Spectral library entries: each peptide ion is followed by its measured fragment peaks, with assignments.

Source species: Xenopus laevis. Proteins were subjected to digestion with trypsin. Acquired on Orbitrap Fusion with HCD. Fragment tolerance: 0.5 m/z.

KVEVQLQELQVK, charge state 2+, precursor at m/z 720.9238
peak 129.1 I=100 <y1-H2O>
peak 130.2 I=17
peak 136.0 I=17
peak 147.1 I=16 <y1>
peak 175.1 I=14
peak 183.1 I=14
peak 200.2 I=13 <a2>
peak 213.0 I=12
peak 228.1 I=19 <b2>
peak 229.2 I=15
peak 244.1 I=11
peak 246.2 I=20 <y2>
peak 311.2 I=9
peak 339.1 I=10 <b3-H2O>
peak 353.2 I=10
peak 355.1 I=11
peak 357.2 I=15 <b3>
peak 374.2 I=12 <y3>
peak 428.2 I=11 <a4>
peak 456.2 I=19 <b4>
peak 468.1 I=12
peak 477.7 I=16
peak 485.0 I=16
peak 487.3 I=13 <y4>
peak 537.3 I=11
peak 541.1 I=11
peak 566.3 I=12 <b5-H2O>
peak 570.0 I=8
peak 584.3 I=9 <b5>
peak 598.4 I=11
peak 616.4 I=13 <y5>
peak 656.3 I=14
peak 664.6 I=16
peak 692.5 I=11
peak 693.5 I=12
peak 697.4 I=11 <b6>
peak 704.4 I=16
peak 711.5 I=13
peak 712.9 I=15
peak 744.4 I=15 <y6>
peak 825.5 I=12 <b7>
peak 857.4 I=18 <y7>
peak 858.4 I=12 <y7 isotope>
peak 860.5 I=12
peak 864.6 I=12
peak 893.5 I=14
peak 941.5 I=12
peak 954.5 I=11 <b8>
peak 956.5 I=15
peak 968.5 I=11 <y8-NH3>
peak 985.6 I=22 <y8>
peak 986.6 I=18
peak 1067.6 I=12 <b9>
peak 1068.6 I=11 <b9 isotope>
peak 1076.6 I=8
peak 1084.7 I=15 <y9>
peak 1085.6 I=23
peak 1184.5 I=9
peak 1195.7 I=21 <b10>
peak 1196.6 I=13
peak 1213.6 I=25 <y10>
peak 1214.6 I=28
peak 1312.6 I=20 <y11>
peak 1313.7 I=15 <y11 isotope>
Reliability: 99%

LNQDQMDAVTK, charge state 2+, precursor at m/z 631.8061
peak 129.0 I=94 <y1-H2O>
peak 130.1 I=44
peak 136.0 I=58
peak 147.2 I=65 <y1>
peak 175.1 I=27
peak 183.1 I=100
peak 211.2 I=68
peak 226.1 I=29
peak 228.1 I=52 <b2>
peak 244.1 I=57
peak 245.1 I=38
peak 248.2 I=73 <y2>
peak 355.2 I=33
peak 372.1 I=78
peak 373.1 I=32
peak 374.1 I=43
peak 389.2 I=22
peak 397.3 I=26
peak 418.2 I=55 <y4>
peak 429.5 I=25
peak 452.3 I=23
peak 454.1 I=24 <b4-NH3 or y8++>
peak 471.1 I=28 <b4>
peak 485.1 I=29
peak 509.3 I=82
peak 533.2 I=53 <y5>
peak 534.3 I=31
peak 557.9 I=37
peak 560.1 I=48
peak 561.2 I=34
peak 613.4 I=28
peak 614.3 I=42
peak 623.1 I=60 <p-H2O++>
peak 664.4 I=47 <y6>
peak 711.4 I=36
peak 759.3 I=30
peak 775.3 I=27 <y7-NH3>
peak 776.4 I=38
peak 792.3 I=64 <y7>
peak 793.4 I=32 <y7 isotope>
peak 809.1 I=17
peak 823.5 I=34
peak 824.4 I=19
peak 836.3 I=17
peak 889.4 I=36
peak 890.4 I=19
peak 904.4 I=10
peak 906.3 I=13
peak 907.5 I=76 <y8>
peak 908.4 I=41 <y8 isotope>
peak 909.4 I=18
peak 962.9 I=12
peak 1017.5 I=25 <y9-H2O>
peak 1018.4 I=54
peak 1035.5 I=70 <y9>
peak 1036.4 I=28 <y9 isotope>
peak 1052.4 I=44
peak 1053.5 I=32
peak 1125.6 I=9
peak 1143.5 I=10
peak 1149.5 I=14 <y10>
peak 1150.4 I=14
peak 1160.5 I=12
peak 1161.5 I=16
Reliability: 99%

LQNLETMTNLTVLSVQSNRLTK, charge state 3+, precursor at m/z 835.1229
peak 129.1 I=27 <y1-H2O>
peak 131.1 I=55
peak 136.0 I=22
peak 197.3 I=11
peak 200.1 I=23
peak 225.1 I=36 <b2-NH3>
peak 226.1 I=26
peak 228.1 I=22
peak 242.1 I=74 <b2>
peak 243.1 I=27
peak 326.2 I=11
peak 339.2 I=11 <b3-NH3>
peak 340.3 I=12
peak 356.1 I=57 <b3>
peak 357.1 I=36
peak 393.2 I=14
peak 415.1 I=11
peak 440.1 I=18
peak 441.3 I=13
peak 469.2 I=10 <b4>
peak 516.5 I=11
peak 553.3 I=12
peak 569.2 I=11
peak 572.6 I=9
peak 573.4 I=11 <y10++>
peak 672.3 I=10
peak 673.5 I=10
peak 690.1 I=15
peak 718.4 I=15 <y6>
peak 730.4 I=12 <y13++>
peak 758.4 I=18
peak 786.5 I=18
peak 787.3 I=14
peak 791.6 I=17
peak 830.4 I=18 <b7>
peak 837.7 I=37 <y15++>
peak 846.4 I=26 <y7>
peak 847.4 I=21
peak 903.6 I=24
peak 938.1 I=13
peak 944.7 I=24
peak 945.6 I=18 <y8>
peak 946.5 I=15
peak 954.0 I=100 <y17++>
peak 1000.8 I=19
peak 1018.5 I=93 <y18++>
peak 1032.5 I=47 <y9>
peak 1033.6 I=29 <y9 isotope>
peak 1034.6 I=27
peak 1075.2 I=57
peak 1123.2 I=22
peak 1131.8 I=70 <y20++>
peak 1132.7 I=57
peak 1145.6 I=52 <y10>
peak 1146.6 I=48
peak 1179.3 I=17 <b21++>
peak 1244.8 I=19 <y11>
peak 1245.7 I=20
peak 1278.1 I=11
peak 1345.8 I=38 <y12>
peak 1346.8 I=25 <y12 isotope>
peak 1347.8 I=17
peak 1573.0 I=10
peak 1573.9 I=11
Reliability: 99%

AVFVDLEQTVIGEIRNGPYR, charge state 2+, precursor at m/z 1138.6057
peak 129.1 I=7
peak 136.1 I=8 <immonium Y>
peak 159.0 I=5
peak 175.1 I=14 <y1>
peak 183.2 I=6
peak 226.2 I=8
peak 261.3 I=6
peak 318.1 I=13 <b3>
peak 346.2 I=6
peak 357.9 I=7
peak 408.3 I=5
peak 412.2 I=6
peak 438.5 I=8
peak 492.3 I=12 <y4>
peak 541.1 I=6
peak 547.2 I=6
peak 555.3 I=6
peak 589.3 I=7 <y5-NH3>
peak 606.3 I=7 <y5>
peak 616.6 I=5
peak 628.3 I=6
peak 629.2 I=5
peak 637.8 I=7
peak 644.7 I=7
peak 714.3 I=6
peak 743.3 I=6
peak 751.7 I=13 <y13++>
peak 752.4 I=11
peak 762.2 I=8 <y6>
peak 795.6 I=8
peak 816.9 I=7
peak 852.1 I=6
peak 859.8 I=6
peak 873.2 I=100 <y15++>
peak 873.9 I=21
peak 875.5 I=10 <y7>
peak 920.6 I=7
peak 978.7 I=6
peak 981.8 I=8
peak 985.7 I=6 <b9-H2O>
peak 990.6 I=7
peak 999.8 I=7
peak 1003.7 I=10 <b9>
peak 1018.4 I=11
peak 1044.5 I=9 <y9-NH3 or y18-H2O++>
peak 1045.6 I=12
peak 1061.4 I=8 <y9>
peak 1084.6 I=12 <b10-H2O>
peak 1129.9 I=28 <p-H2O++>
peak 1130.6 I=23 <p-NH3++>
peak 1131.3 I=18
peak 1231.6 I=5
peak 1244.6 I=5 <a12>
peak 1256.7 I=9 <y11-NH3>
peak 1277.9 I=7
peak 1281.8 I=6
peak 1314.5 I=6
peak 1410.3 I=10
peak 1427.3 I=6
peak 1442.5 I=9
peak 1448.0 I=5
peak 1485.5 I=7
peak 1554.7 I=7
peak 1632.0 I=9 <y14>
Reliability: 99%

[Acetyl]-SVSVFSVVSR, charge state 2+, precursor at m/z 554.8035
peak 129.1 I=10
peak 158.9 I=12
peak 169.1 I=9
peak 171.3 I=13
peak 175.1 I=10 <y1>
peak 185.1 I=10
peak 200.3 I=8
peak 211.2 I=29 <b2-H2O>
peak 229.1 I=7 <b2>
peak 244.2 I=14 <y2-H2O>
peak 298.1 I=64 <b3-H2O>
peak 299.2 I=7
peak 316.1 I=16 <b3>
peak 361.2 I=16 <y3>
peak 366.8 I=8
peak 381.4 I=6
peak 392.1 I=7
peak 397.1 I=7
peak 409.1 I=7
peak 453.3 I=7
peak 456.1 I=7
peak 460.2 I=10 <y4>
peak 470.8 I=6
peak 478.8 I=10
peak 500.2 I=8
peak 525.1 I=8
peak 547.3 I=32 <y5>
peak 548.3 I=8 <y5 isotope>
peak 631.4 I=8 <b6-H2O>
peak 648.2 I=5
peak 653.1 I=6
peak 676.4 I=9 <y6-H2O>
peak 694.4 I=100 <y6>
peak 695.5 I=43 <y6 isotope>
peak 726.7 I=8
peak 746.3 I=9
peak 751.4 I=5
peak 759.4 I=4
peak 793.5 I=15 <y7>
peak 794.4 I=9 <y7 isotope>
peak 811.9 I=5
peak 820.2 I=7
peak 862.3 I=7
peak 880.5 I=38 <y8>
peak 881.4 I=17 <y8 isotope>
peak 885.3 I=5
peak 932.2 I=3
peak 934.3 I=5 <b9>
peak 935.0 I=2
peak 964.2 I=3
peak 969.8 I=3
peak 970.6 I=3
peak 1024.4 I=2
peak 1025.5 I=3
peak 1033.4 I=1
peak 1059.5 I=3
peak 1076.7 I=2
peak 1081.7 I=2
Reliability: 99%